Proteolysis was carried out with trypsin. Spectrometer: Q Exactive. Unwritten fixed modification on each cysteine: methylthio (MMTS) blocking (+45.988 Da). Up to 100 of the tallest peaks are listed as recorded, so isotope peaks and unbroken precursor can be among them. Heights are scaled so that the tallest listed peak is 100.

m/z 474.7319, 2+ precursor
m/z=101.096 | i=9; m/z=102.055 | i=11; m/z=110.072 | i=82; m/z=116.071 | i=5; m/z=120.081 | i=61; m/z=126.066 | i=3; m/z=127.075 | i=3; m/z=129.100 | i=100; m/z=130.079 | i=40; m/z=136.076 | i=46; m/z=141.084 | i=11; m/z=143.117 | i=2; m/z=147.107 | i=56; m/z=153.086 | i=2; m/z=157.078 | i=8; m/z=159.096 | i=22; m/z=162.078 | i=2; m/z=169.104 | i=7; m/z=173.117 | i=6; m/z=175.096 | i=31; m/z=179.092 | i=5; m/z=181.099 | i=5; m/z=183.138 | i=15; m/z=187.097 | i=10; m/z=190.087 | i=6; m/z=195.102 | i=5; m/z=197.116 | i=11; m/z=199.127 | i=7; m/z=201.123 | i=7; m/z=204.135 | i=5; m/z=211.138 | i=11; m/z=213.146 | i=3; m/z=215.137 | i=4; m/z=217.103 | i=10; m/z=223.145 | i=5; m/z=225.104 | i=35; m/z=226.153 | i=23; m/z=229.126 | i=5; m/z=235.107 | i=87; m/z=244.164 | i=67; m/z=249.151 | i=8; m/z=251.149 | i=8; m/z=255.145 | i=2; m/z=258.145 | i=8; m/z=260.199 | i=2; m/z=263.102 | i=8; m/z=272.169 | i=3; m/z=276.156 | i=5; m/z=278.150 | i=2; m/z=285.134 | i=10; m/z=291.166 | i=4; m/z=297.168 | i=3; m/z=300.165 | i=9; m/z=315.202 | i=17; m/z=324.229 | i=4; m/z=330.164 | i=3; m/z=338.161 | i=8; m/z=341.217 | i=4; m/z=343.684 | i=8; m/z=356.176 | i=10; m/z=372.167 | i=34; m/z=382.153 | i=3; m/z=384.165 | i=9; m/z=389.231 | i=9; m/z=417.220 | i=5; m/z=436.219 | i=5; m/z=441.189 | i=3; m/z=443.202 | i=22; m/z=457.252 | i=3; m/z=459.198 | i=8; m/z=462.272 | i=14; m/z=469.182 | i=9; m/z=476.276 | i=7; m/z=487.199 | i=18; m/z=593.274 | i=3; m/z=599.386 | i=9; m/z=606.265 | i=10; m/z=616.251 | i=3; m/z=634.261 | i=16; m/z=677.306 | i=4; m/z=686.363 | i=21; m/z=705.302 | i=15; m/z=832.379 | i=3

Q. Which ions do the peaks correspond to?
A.
mz,ion
244.164,y2
315.202,y3
462.272,y4
300.165,y5²⁺
686.363,y6
343.684,y6²⁺
417.220,y7²⁺
263.102,b2
487.199,b4
634.261,b5
705.302,b6
226.153,y2-H2O
469.182,b4-H2O
616.251,b5-H2O
235.107,a2
459.198,a4
606.265,a5
677.306,a6
372.167,int FSH
443.202,int SHFA
110.072,Imm-H
120.081,Imm-F

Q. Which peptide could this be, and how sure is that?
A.
#1 DFSHFAPK | very strong, 99%

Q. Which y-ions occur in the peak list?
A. y2, y3, y4, y5, y6 and y7.